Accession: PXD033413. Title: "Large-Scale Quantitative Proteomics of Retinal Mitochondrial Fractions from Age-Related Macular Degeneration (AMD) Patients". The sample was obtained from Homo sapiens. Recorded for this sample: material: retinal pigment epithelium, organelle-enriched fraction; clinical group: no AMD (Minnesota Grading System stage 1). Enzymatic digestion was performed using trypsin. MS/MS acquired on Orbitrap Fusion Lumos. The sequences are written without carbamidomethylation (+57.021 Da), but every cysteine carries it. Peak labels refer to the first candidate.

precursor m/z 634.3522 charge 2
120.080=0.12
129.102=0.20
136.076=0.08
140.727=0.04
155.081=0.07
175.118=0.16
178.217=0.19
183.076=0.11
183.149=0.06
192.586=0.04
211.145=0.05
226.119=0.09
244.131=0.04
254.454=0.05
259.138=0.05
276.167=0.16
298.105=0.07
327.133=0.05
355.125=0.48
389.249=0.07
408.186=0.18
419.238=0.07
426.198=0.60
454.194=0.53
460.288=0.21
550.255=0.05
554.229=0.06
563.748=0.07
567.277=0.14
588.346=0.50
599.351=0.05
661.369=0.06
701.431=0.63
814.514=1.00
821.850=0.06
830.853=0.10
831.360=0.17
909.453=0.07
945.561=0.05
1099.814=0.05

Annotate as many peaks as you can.
155.081 (a2+), 175.118 (y1+), 183.076 (b2+), 259.138 (y2-NH3+), 276.167 (y2+), 298.105 (b3+), 355.125 (b4+), 389.249 (y3+), 426.198 (a5+), 454.194 (b5+), 460.288 (y4+), 550.255 (b6-NH3+), 567.277 (b6+), 588.346 (y5+), 701.431 (y6+), 814.514 (y7+)

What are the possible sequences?
#1 [Gln->pyro-Glu]-QADGVLLQAITR	99%